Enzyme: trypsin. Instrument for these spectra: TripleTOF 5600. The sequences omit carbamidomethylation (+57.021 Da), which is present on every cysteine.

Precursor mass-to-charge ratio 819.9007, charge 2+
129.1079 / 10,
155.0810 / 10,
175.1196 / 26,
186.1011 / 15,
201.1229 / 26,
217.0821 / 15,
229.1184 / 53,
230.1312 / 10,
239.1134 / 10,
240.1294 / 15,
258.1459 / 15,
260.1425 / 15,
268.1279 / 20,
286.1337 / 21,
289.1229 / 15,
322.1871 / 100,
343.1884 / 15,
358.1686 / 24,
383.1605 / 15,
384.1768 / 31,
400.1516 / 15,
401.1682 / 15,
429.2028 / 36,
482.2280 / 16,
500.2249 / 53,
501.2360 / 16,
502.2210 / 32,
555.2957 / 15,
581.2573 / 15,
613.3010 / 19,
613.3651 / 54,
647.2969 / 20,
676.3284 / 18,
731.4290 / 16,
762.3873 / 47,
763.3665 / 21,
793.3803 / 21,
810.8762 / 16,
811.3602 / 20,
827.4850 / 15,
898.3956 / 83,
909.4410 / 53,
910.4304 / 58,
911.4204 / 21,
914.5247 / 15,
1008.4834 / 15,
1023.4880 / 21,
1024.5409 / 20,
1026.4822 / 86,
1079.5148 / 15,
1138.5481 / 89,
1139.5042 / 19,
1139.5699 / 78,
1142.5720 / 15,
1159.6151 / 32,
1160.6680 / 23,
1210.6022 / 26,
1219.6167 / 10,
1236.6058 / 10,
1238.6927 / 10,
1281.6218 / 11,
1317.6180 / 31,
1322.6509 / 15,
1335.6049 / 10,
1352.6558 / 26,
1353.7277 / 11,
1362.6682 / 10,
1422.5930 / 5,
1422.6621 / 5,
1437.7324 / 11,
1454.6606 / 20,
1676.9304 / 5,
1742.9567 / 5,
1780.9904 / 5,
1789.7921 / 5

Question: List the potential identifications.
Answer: DLEAAIKSETSGDFR
Chance of being right: 0.99

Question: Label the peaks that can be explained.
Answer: y1+ (175.1196), y2+ (322.1871), y5+ (581.2573), y7+ (811.3602), y8+ (898.3956), y9+ (1026.4822), y10+ (1139.5699), y11+ (1210.6022), y12+ (1281.6218), y14++ (762.3873), b2+ (229.1184), b4+ (429.2028), b13+ (1317.6180), y9-H2O+ (1008.4834), b5-H2O+ (482.2280), a2+ (201.1229)

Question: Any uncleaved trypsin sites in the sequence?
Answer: After K7; 1 in total.

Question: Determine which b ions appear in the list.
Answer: b2, b4 and b13.

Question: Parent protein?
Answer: Annexin (LOC109083873, A0A8C2IZC4), residues 168 to 182.